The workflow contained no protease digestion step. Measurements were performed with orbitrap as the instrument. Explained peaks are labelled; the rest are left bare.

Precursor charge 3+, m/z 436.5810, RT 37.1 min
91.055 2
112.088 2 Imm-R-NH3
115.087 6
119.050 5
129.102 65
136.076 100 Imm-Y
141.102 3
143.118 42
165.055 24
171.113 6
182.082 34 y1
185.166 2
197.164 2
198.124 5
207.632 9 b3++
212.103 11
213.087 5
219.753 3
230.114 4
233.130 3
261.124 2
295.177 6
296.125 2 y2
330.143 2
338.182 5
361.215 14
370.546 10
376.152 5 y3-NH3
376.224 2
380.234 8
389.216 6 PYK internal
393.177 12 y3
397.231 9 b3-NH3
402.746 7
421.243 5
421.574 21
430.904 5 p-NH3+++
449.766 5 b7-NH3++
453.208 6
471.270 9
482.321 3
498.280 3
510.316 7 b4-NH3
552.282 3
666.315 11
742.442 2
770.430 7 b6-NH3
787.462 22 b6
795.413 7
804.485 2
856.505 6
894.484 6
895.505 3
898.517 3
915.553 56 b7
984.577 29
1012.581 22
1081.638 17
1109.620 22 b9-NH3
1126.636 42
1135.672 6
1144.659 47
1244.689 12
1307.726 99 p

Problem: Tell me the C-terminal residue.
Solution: Tyrosine (Y).

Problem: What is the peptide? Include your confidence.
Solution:
1) RTRIPYKPNY (99%)

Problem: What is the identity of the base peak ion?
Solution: Identity of m/z 136.076: Imm-Y - the immonium ion of tyrosine.